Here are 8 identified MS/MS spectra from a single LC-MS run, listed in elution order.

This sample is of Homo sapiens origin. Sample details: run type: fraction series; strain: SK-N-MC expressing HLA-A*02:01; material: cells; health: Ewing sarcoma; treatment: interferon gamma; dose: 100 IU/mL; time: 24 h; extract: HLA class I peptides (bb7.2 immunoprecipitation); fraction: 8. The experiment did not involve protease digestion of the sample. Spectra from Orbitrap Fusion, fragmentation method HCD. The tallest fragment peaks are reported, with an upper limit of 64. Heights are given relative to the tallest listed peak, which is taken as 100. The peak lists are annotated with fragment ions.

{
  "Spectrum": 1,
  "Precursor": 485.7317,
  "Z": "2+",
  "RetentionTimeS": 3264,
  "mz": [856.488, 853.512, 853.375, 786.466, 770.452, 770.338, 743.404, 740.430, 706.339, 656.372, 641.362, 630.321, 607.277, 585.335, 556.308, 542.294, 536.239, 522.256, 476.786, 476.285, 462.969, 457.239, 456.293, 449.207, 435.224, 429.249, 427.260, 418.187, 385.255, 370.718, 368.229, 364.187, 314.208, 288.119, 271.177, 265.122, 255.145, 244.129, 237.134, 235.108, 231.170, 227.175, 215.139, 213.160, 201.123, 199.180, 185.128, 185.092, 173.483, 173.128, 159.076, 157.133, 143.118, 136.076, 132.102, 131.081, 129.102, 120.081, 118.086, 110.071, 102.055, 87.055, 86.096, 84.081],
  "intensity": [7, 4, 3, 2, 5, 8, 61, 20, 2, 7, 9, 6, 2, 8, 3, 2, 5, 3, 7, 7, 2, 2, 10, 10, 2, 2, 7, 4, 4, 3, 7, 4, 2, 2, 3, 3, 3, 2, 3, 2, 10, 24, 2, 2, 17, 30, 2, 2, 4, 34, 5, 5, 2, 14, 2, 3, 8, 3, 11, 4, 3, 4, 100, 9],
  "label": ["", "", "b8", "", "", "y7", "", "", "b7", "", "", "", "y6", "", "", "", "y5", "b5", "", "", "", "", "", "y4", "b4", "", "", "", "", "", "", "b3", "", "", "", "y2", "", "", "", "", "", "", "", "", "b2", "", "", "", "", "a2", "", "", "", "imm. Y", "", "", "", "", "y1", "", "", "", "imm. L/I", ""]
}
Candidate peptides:
- SLYASPSM(+15.99)V, firm, 99%

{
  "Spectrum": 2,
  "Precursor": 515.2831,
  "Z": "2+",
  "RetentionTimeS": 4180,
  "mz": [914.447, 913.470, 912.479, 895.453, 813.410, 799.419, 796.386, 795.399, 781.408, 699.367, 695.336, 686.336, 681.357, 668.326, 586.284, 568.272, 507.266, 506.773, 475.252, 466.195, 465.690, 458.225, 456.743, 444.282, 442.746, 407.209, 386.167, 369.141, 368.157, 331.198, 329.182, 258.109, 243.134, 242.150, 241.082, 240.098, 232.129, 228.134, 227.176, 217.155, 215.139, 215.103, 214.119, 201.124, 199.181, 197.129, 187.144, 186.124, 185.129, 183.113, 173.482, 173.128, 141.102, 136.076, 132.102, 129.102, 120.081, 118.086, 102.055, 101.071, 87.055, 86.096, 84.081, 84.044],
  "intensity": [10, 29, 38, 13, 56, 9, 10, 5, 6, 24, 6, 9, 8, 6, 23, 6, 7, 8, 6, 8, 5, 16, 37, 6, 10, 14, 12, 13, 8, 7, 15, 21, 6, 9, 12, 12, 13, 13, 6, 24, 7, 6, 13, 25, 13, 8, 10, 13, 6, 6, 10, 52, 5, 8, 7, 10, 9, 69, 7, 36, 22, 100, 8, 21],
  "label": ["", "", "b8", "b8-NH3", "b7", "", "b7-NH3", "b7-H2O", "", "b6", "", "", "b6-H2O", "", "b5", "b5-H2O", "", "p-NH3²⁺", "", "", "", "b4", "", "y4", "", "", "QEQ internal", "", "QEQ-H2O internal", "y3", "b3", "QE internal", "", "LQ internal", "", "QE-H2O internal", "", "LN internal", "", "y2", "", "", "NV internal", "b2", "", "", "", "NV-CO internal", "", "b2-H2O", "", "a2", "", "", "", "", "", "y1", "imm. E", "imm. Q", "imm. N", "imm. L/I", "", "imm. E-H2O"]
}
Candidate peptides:
- SLQEQLNVV, firm, 99%

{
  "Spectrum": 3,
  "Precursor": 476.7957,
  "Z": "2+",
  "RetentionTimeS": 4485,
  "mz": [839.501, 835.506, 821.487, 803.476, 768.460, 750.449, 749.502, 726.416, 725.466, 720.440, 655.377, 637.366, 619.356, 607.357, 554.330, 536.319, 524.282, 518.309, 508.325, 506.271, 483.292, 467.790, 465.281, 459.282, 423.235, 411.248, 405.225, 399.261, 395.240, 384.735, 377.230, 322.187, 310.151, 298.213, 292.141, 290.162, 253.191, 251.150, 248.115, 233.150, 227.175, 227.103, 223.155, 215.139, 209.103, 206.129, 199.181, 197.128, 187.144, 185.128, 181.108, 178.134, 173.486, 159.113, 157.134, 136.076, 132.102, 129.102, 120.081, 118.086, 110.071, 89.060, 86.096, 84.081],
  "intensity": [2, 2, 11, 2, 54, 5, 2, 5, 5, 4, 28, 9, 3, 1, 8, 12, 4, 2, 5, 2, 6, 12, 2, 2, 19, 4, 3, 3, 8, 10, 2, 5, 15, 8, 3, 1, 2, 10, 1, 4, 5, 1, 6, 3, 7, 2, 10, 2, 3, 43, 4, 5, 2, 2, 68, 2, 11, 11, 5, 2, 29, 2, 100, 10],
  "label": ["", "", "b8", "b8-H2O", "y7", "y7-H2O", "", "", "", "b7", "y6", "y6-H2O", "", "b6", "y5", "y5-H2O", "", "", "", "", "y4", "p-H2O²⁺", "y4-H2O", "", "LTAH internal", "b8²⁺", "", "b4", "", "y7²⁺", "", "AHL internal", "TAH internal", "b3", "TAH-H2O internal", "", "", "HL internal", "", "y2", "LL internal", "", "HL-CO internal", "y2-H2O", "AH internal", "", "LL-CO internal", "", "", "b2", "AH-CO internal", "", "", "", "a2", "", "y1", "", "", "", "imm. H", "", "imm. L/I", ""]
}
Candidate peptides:
- ALLTAHLTL, firm, 99%

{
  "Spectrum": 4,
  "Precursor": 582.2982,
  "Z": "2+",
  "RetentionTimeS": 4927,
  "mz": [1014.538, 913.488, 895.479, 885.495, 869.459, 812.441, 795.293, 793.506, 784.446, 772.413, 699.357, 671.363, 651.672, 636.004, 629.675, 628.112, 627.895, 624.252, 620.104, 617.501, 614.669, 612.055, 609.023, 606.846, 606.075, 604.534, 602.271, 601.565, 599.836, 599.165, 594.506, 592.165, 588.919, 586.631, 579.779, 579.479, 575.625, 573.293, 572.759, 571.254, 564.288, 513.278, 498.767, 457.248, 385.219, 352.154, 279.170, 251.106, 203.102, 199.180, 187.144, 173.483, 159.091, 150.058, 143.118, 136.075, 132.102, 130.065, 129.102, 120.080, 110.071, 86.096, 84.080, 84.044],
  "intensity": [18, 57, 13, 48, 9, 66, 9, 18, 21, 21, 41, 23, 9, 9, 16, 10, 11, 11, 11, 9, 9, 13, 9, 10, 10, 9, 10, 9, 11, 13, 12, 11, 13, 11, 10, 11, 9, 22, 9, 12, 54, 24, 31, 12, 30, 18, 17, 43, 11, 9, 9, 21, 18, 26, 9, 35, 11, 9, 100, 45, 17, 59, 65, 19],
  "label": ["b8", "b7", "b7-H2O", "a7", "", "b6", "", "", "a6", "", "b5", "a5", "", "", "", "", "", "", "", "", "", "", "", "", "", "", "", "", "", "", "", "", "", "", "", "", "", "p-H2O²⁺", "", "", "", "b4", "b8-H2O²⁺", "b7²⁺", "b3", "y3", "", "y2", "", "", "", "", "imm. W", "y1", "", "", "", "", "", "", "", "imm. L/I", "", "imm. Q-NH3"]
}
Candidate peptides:
- RLDQWLTTM, firm, 99%

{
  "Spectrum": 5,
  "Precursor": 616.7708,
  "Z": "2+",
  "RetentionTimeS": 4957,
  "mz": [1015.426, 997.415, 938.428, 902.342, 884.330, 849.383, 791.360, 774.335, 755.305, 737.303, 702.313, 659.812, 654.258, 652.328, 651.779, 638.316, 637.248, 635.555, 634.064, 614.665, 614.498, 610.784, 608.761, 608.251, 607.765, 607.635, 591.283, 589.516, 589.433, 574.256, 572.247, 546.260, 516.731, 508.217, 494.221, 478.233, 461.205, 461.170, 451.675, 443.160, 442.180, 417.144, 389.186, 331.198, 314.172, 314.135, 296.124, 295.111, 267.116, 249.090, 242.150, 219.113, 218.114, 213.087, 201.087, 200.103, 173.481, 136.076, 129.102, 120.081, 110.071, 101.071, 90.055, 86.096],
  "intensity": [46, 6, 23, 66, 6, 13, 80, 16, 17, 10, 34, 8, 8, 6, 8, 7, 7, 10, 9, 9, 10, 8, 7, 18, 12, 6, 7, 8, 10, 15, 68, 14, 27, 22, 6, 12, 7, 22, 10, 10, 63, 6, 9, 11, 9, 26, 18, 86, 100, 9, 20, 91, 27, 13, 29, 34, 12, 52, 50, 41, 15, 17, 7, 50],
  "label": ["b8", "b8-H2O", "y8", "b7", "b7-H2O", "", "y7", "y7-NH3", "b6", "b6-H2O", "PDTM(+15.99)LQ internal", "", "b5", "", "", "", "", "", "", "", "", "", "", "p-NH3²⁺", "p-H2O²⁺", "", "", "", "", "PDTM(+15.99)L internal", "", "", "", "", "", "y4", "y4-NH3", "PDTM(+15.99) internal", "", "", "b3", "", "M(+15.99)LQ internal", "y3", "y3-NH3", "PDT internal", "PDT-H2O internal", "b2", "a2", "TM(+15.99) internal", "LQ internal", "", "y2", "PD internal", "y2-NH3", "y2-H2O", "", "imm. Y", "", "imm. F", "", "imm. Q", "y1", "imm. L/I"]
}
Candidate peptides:
- YMFPDTM(+15.99)LQA, firm, 99%

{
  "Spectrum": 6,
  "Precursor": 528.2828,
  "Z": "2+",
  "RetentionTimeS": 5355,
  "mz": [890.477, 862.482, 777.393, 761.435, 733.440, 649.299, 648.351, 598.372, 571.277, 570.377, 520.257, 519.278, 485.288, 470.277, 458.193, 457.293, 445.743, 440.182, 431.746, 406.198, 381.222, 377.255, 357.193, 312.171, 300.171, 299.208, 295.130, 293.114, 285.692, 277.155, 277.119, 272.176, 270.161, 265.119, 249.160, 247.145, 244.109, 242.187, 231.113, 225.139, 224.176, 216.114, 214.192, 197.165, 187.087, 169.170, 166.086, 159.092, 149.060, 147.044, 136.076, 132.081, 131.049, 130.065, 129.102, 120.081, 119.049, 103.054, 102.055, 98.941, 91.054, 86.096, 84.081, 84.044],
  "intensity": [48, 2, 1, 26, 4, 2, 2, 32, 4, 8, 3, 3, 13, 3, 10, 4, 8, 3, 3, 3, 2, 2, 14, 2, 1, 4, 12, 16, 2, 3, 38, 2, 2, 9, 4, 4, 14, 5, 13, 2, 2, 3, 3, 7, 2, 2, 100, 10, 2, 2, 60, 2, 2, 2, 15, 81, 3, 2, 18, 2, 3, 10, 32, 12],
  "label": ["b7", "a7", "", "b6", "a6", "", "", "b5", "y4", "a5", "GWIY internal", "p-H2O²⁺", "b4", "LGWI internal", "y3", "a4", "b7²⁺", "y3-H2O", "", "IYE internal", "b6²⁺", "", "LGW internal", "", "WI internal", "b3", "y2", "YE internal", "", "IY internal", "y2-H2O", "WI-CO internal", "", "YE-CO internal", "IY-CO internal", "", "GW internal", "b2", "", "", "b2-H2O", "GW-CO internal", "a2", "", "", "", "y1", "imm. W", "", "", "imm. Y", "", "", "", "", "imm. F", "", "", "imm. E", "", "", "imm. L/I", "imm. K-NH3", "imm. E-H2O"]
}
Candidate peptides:
- KLGWIYEF, firm, 99%

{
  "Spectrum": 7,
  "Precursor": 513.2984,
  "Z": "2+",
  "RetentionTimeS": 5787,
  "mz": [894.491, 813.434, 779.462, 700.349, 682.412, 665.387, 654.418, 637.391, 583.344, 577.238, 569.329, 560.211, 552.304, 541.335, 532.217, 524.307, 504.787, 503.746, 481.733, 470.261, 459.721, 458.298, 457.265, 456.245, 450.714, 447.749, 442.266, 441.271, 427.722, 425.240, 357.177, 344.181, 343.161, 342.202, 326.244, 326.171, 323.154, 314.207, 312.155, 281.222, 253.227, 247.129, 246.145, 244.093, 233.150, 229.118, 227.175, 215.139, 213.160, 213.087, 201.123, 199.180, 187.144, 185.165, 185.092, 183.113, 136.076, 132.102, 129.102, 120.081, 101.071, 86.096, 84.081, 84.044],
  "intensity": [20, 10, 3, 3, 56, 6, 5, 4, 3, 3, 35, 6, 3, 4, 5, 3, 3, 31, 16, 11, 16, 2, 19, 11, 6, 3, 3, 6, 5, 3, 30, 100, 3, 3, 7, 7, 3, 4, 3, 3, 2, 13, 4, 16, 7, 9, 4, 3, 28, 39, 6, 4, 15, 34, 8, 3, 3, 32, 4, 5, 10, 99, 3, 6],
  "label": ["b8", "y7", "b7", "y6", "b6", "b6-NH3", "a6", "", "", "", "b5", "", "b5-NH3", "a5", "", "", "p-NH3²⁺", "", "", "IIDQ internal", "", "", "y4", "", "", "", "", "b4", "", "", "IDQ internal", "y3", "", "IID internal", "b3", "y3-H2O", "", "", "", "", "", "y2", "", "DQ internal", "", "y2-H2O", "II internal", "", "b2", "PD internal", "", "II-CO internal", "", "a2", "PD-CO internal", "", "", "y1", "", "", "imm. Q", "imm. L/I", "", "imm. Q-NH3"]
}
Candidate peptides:
- VIIDQLPDL, firm, 99%

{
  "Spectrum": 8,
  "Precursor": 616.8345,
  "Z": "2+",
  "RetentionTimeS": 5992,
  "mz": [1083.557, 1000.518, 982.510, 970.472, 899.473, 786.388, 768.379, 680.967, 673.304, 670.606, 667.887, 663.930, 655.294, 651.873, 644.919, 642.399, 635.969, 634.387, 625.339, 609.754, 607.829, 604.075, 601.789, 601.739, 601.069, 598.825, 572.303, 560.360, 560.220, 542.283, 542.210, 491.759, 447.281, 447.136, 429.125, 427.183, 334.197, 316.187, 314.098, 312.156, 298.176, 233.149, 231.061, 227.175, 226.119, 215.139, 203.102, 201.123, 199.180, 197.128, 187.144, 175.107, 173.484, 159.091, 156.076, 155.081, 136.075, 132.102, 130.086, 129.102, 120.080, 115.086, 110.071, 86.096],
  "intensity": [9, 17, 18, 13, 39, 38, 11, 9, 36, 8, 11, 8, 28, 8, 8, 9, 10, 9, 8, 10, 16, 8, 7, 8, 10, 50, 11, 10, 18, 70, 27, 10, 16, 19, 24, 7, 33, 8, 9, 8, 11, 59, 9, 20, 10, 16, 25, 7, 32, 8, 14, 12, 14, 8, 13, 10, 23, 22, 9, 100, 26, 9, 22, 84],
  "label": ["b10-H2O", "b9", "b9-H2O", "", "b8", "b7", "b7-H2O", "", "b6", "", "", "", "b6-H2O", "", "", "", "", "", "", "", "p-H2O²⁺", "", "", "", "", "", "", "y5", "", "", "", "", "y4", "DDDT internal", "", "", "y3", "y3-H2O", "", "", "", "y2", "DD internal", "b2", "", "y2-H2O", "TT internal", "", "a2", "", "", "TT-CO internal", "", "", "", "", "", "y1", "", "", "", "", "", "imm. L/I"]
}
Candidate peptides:
- ILDDDTIITTL, firm, 99%